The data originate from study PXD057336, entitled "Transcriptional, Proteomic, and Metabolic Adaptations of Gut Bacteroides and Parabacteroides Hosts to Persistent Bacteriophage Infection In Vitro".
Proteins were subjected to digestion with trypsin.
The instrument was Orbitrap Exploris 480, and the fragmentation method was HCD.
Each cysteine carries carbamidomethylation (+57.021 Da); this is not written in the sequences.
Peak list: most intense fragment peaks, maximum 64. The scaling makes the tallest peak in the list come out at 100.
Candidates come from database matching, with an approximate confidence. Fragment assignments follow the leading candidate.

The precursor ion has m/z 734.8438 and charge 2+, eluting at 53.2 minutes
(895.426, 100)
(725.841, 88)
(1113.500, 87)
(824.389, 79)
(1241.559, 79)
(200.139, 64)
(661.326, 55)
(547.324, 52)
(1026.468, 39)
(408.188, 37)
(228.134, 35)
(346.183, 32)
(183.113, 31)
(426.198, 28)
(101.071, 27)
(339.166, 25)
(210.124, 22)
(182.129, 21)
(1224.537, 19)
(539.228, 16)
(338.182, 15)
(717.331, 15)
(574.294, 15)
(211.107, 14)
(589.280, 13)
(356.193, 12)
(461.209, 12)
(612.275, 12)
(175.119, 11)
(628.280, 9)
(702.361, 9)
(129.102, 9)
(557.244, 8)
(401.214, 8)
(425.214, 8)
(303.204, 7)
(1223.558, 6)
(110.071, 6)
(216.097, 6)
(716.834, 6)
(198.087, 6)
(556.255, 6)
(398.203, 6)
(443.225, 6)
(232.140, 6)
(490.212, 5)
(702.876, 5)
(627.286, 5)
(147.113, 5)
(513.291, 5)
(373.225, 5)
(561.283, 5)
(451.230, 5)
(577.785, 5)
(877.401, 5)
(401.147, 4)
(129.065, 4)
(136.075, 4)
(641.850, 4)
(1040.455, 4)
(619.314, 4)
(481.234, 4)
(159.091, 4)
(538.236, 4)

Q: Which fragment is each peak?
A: 175.12: y1; 232.14: y2; 346.18: y3; 461.21: y4; 574.29: y5; 661.33: y6; 824.39: y7; 895.43: y8; 1026.47: y9; 1113.50: y10; 1241.56: y11; 228.13: b2; 356.19: b3; 443.23: b4; 1223.56: y11-H2O; 1224.54: y11-NH3; 612.28: y11-H2O++; 210.12: b2-H2O; 211.11: b2-NH3; 338.18: b3-H2O; 339.17: b3-NH3; 425.21: b4-H2O; 426.20: b4-NH3; 556.26: b5-H2O; 627.29: b6-H2O; 628.28: b6-NH3; 101.07: a1; 200.14: a2; 725.84: precursor-H2O++; 198.09: internal QS-H2O; 216.10: internal QS; 136.08: Y immonium

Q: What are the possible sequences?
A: QVQSMAYSLDNGR
Posterior probability: 0.99
Also possible: none

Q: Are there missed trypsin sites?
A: No.

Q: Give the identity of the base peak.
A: The ion observed at m/z 895.426 is y8. It represents the last 8 residues (AYSLDNGR), charge 1+.